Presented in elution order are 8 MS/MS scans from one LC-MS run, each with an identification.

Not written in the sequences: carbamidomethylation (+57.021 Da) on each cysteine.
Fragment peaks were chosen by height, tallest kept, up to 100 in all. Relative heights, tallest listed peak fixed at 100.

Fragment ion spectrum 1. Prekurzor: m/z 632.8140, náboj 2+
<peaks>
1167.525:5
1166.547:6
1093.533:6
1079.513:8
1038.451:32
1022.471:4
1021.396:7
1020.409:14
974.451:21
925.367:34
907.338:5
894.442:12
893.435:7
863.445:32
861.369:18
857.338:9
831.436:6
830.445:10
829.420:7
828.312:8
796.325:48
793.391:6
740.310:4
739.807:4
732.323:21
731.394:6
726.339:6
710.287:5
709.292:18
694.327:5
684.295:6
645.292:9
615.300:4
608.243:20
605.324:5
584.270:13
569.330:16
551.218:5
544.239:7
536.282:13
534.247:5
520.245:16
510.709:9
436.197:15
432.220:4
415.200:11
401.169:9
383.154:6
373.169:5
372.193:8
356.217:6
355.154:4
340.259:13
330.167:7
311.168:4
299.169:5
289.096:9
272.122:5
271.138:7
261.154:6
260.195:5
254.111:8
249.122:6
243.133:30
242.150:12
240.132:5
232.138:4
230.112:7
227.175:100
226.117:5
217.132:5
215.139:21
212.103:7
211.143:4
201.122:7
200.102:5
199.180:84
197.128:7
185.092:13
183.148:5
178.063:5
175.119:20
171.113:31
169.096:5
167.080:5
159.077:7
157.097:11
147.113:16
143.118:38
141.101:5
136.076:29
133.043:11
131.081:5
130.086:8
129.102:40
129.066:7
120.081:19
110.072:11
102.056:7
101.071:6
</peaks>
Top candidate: LLLESTGDGM[Oxidation]GR (99%)
Precursor mass error: +0.4 ppm | Explained intensity: 39% | Protein match: Senescence domain-containing protein (Esi_0057_0050, D7G4I0)
Explained peaks: 102.056 E immonium, 175.119 y_1, 199.180 a_2, 227.175 b_2, 232.138 y_2, 330.167 internal LES, 340.259 b_3, 355.154 y_7^2, 356.217 internal LLE, 436.197 y_4, 551.218 y_5, 608.243 y_6, 645.292 y_7-CH4SO, 709.292 y_7, 732.323 y_8-CH4SO, 796.325 y_8, 829.420 b_8, 861.369 y_9-CH4SO, 925.367 y_9, 974.451 y_10-CH4SO, 1038.451 y_10

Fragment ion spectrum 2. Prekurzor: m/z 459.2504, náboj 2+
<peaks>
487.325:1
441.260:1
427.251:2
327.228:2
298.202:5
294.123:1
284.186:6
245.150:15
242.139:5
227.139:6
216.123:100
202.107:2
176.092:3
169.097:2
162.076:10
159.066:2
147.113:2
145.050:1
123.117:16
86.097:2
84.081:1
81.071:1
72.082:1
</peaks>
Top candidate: M[Oxidation]PWAGLVK (90%)
Precursor mass error: +2.4 ppm | Explained intensity: 5% | Protein match: alkaline phosphatase (Esi_0002_0097, D7FQ12)
Explained peaks: 72.082 V immonium, 84.081 K-NH3 immonium, 86.097 L/I immonium, 147.113 y_1, 427.251 prec-CH4SO^2, 487.325 y_5

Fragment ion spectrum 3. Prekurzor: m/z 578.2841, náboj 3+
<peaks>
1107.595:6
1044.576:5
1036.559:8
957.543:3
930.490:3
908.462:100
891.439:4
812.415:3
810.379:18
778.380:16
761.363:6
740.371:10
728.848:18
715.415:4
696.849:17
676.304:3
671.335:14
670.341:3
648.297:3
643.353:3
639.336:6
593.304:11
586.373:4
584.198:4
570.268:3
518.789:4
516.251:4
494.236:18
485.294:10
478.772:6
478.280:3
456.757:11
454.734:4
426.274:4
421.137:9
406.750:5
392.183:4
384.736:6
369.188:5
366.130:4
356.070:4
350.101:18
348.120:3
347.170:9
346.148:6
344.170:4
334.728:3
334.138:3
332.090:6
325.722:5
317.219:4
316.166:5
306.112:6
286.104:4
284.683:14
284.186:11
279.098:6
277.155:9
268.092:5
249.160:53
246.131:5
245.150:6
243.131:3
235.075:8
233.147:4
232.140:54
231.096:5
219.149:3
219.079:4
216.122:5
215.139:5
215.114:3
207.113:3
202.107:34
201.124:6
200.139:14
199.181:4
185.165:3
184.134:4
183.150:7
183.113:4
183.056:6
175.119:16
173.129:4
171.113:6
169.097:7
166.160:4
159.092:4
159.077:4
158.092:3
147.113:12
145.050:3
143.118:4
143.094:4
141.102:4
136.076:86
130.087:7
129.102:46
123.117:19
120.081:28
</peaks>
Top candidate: IYDSM[Oxidation]AKPAFVFDGR (99%)
Precursor mass error: +0.8 ppm | Explained intensity: 61% | Protein match: UDP-glucose 6-dehydrogenase (UGD, D7FGR7)
Explained peaks: 120.081 F immonium, 136.076 Y immonium, 141.102 internal PA-CO, 158.092 y_1-NH3, 169.097 internal PA, 175.119 y_1, 200.139 internal AK, 215.114 y_2-NH3, 219.079 internal M[Oxidation]A, 232.140 y_2, 235.075 internal SM[Oxidation], 249.160 a_2, 277.155 b_2, 279.098 internal YD, 306.112 internal SM[Oxidation]A, 316.166 internal PAF, 332.090 internal DSM[Oxidation]-H2O, 347.170 y_3, 348.120 internal YDS-H2O, 350.101 internal DSM[Oxidation], 366.130 internal YDS, 392.183 b_3, 421.137 internal DSM[Oxidation]A, 454.734 y_8^2, 494.236 y_4, 593.304 y_5, 639.336 y_12-CH4SO^2, 671.335 y_12^2, 696.849 y_13-CH4SO^2, 728.848 y_13^2, 740.371 y_6, 778.380 y_14-CH4SO^2, 810.379 y_14^2, 891.439 y_8-NH3, 908.462 y_8, 1036.559 y_9, 1107.595 y_10

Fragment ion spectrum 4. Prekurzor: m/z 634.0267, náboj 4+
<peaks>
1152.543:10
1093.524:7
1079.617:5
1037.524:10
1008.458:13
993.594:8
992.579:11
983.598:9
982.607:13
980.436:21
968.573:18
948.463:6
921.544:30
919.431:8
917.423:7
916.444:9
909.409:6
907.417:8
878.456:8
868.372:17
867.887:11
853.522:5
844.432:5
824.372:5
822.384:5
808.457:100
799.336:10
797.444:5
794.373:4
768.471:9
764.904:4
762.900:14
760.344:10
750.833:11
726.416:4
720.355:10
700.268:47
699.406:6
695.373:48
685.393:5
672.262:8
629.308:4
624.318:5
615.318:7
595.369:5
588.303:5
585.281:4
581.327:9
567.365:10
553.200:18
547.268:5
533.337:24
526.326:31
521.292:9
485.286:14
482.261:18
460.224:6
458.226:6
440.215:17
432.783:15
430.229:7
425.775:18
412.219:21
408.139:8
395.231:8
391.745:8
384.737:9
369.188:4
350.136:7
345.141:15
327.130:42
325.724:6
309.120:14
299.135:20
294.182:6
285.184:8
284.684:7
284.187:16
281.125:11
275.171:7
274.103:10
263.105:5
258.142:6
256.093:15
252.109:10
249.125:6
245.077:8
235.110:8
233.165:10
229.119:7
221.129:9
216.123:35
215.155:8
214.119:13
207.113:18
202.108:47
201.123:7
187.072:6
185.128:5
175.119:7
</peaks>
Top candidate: NHGEDFVSFDEYIADM[Oxidation]KEDQK (99%)
Precursor mass error: +1.0 ppm | Explained intensity: 16% | Protein match: Heat shock protein 90 (HSP1, D7G843)
Explained peaks: 252.109 b_2, 258.142 y_2-NH3, 275.171 y_2, 547.268 y_9^2, 553.200 b_5, 700.268 b_6, 750.833 y_12^2, 794.373 y_6, 799.336 b_7, 824.372 y_13^2, 867.887 y_14^2, 868.372 b_8-H2O, 909.409 y_7, 916.444 y_8-CH4SO, 917.423 y_15^2, 980.436 y_8, 1093.524 y_9
Likely interfering peptide: EGSAIINVSTFK [z=2] - 187.072 b_2, 274.103 b_3, 294.182 y_2, 345.141 b_4, 395.231 y_3, 458.226 b_5, 482.261 y_4, 581.327 y_5, 695.373 y_6, 808.457 y_7, 921.544 y_8, 992.579 y_9, 1079.617 y_10

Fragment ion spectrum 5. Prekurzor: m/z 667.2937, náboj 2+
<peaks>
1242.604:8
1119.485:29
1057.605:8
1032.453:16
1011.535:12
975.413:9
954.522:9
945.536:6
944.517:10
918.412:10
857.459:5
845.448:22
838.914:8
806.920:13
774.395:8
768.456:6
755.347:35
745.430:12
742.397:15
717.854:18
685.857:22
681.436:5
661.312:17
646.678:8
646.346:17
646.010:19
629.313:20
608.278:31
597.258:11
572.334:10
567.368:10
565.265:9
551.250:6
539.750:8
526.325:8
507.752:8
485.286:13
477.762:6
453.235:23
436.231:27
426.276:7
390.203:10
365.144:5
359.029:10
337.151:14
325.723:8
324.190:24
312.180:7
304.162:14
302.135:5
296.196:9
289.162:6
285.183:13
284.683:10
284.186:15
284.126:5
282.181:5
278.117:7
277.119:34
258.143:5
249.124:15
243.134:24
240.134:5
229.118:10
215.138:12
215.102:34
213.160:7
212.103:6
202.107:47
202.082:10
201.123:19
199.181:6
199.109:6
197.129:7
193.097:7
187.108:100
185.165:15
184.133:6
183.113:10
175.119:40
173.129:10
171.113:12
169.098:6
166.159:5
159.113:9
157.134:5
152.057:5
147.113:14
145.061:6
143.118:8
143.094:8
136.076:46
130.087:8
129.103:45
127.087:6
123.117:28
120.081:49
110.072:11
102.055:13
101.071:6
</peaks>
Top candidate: DVSGGYFGDFGGR (99%)
Precursor mass error: -0.5 ppm | Explained intensity: 31% | Protein match: Tryptophan synthase (Esi_0036_0051, D8LLB1)
Explained peaks: 120.081 F immonium, 136.076 Y immonium, 175.119 y_1, 187.108 a_2, 202.082 internal SGG, 215.102 b_2, 284.126 b_3-H2O, 289.162 y_3, 302.135 b_3, 365.144 internal SGGY, 436.231 y_4, 608.278 y_6, 755.347 y_7, 918.412 y_8, 1032.453 y_10, 1119.485 y_11

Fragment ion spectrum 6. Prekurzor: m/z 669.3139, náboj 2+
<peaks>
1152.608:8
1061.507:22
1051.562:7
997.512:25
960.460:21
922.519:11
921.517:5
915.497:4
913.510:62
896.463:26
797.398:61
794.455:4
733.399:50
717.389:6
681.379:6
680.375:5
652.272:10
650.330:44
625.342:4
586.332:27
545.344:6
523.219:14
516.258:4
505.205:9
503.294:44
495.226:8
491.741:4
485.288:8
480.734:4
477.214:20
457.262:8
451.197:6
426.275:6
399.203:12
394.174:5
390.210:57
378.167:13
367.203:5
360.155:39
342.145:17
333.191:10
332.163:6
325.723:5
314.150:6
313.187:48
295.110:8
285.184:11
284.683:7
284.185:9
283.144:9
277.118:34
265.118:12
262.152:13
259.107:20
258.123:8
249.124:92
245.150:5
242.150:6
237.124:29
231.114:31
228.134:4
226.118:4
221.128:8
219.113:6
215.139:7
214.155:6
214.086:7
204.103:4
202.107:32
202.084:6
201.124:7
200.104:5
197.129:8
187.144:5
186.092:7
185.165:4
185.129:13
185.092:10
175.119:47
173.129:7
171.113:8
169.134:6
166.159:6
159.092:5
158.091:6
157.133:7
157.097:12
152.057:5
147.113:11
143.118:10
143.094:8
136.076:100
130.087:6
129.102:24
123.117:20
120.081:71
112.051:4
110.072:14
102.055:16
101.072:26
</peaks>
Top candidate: EFTYFM[Oxidation]LGASR (99%)
Precursor mass error: +0.8 ppm | Explained intensity: 58% | Protein match: Cytochrome b-c1 complex subunit Rieske, mitochondrial (QCR, D7FK16)
Explained peaks: 102.055 a_1, 120.081 F immonium, 136.076 Y immonium, 143.118 internal LG-CO, 158.091 y_1-NH3, 171.113 internal LG, 175.119 y_1, 237.124 internal TY-CO, 242.150 internal LGA, 249.124 a_2, 259.107 b_2-H2O, 262.152 y_2, 265.118 internal TY, 277.118 b_2, 295.110 internal FM[Oxidation], 333.191 y_3, 360.155 b_3-H2O, 367.203 y_7-CH4SO^2, 378.167 b_3, 390.210 y_4, 399.203 y_7^2, 480.734 y_8^2, 485.288 y_5-H2O, 503.294 y_5, 523.219 b_4-H2O, 586.332 y_6-CH4SO, 650.330 y_6, 733.399 y_7-CH4SO, 797.398 y_7, 896.463 y_8-CH4SO, 960.460 y_8, 997.512 y_9-CH4SO, 1061.507 y_9
Likely interfering peptide: IAQIPVGDSLLGR [z=2] - 185.129 b_2, 313.187 b_3, 426.275 b_4, 545.344 y_5, 717.389 y_7, 913.510 y_9

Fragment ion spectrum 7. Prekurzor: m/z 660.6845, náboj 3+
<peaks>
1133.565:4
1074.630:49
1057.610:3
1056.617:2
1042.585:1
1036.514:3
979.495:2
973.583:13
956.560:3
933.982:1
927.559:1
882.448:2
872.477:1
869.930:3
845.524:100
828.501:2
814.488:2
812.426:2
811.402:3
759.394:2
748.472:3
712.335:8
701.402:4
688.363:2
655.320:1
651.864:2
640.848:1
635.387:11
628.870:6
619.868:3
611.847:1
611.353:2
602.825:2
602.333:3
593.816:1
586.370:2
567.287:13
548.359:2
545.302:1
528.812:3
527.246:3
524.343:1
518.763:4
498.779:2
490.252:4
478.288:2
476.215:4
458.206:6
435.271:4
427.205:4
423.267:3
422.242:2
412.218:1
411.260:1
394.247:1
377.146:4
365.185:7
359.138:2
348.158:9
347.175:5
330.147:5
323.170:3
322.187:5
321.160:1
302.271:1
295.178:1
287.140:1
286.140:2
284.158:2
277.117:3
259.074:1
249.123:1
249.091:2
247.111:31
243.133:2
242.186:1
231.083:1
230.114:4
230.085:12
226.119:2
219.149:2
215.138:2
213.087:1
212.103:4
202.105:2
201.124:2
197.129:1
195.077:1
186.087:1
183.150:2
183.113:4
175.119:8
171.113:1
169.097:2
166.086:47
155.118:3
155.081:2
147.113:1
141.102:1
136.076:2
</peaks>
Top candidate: LKDDEVTHDLIDALVQR (90%)
Precursor mass error: -0.4 ppm | Explained intensity: 6% | Protein match: SAP domain-containing protein (Esi_0029_0059, D7FVB0)
Explained peaks: 175.119 y_1, 242.186 b_2, 527.246 b_9^2, 586.370 y_5, 640.848 y_11^2, 701.402 y_6, 812.426 y_14^2, 814.488 y_7, 869.930 y_15^2, 927.559 y_8, 933.982 y_16^2, 1042.585 y_9
Likely interfering peptide: VM[Oxidation]TQPISLIFR [z=2] - 247.111 b_2, 322.187 y_2, 348.158 b_3, 435.271 y_3, 476.215 b_4, 548.359 y_4, 635.387 y_5, 748.472 y_6, 845.524 y_7, 973.583 y_8, 1074.630 y_9

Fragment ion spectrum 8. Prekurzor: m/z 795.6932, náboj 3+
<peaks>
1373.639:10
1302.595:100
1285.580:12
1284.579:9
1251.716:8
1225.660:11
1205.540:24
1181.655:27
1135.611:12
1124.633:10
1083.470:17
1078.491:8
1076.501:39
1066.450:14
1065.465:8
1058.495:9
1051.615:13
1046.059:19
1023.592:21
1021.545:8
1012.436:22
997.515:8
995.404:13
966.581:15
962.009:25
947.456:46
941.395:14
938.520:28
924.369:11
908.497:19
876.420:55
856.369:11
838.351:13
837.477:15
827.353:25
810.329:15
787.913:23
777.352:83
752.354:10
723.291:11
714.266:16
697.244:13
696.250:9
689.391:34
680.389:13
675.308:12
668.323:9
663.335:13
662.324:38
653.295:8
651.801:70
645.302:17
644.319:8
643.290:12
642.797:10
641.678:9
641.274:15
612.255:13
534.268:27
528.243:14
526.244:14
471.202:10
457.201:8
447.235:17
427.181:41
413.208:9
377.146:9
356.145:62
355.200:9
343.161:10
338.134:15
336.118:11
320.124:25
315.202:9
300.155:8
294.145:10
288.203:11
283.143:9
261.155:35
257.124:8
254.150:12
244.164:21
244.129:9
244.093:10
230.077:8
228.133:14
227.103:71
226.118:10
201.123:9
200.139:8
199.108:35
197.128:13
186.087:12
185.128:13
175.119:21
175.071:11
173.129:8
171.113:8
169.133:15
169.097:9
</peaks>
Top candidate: SSYFDNINAAPEEAVDQSWNK (99%)
Precursor mass error: +0.9 ppm | Explained intensity: 64% | Protein match: ADP ribosyltransferase domain-containing protein (Esi_0125_0013, D7FIZ4)
Explained peaks: 169.097 internal AP, 171.113 internal AV, 175.071 b_2, 186.087 internal NA, 199.108 internal PE-CO, 200.139 internal NI-CO, 227.103 internal PE, 228.133 internal NI, 230.077 internal DN, 244.093 internal DQ, 244.129 y_2-NH3, 257.124 internal NAA, 261.155 y_2, 300.155 internal EAV, 320.124 b_3-H2O, 338.134 b_3, 343.161 internal DNI, 356.145 internal PEE, 377.146 internal FDN, 427.181 internal APEE, 447.235 y_3, 457.201 internal DNIN, 534.268 y_4, 641.274 internal PEEAVD, 642.797 y_11-H2O^2, 643.290 y_11-NH3^2, 644.319 y_5-H2O, 645.302 y_5-NH3, 651.801 y_11^2, 662.324 y_5, 697.244 b_6-NH3, 714.266 b_6, 777.352 y_6, 810.329 b_7-NH3, 827.353 b_7, 876.420 y_7, 924.369 b_8-NH3, 941.395 b_8, 947.456 y_8, 995.404 b_9-NH3, 1012.436 b_9, 1058.495 y_9-H2O, 1065.465 b_10-H2O, 1066.450 b_10-NH3, 1076.501 y_9, 1083.470 b_10, 1205.540 y_10, 1284.579 y_11-H2O, 1285.580 y_11-H2O+i, 1302.595 y_11, 1373.639 y_12

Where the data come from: Sample source (organism): Ectocarpus siliculosus. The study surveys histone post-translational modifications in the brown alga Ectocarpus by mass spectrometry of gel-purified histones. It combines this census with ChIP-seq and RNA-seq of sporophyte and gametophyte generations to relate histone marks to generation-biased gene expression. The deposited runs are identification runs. Experimental condition: strain: Ec32; material: histones from isolated nuclei; extract: acid-extracted histones, SDS-PAGE gel band, protease digest. Proteolysis: trypsin. Fragmentation was carried out by HCD, with Q Exactive HF-X as the instrument.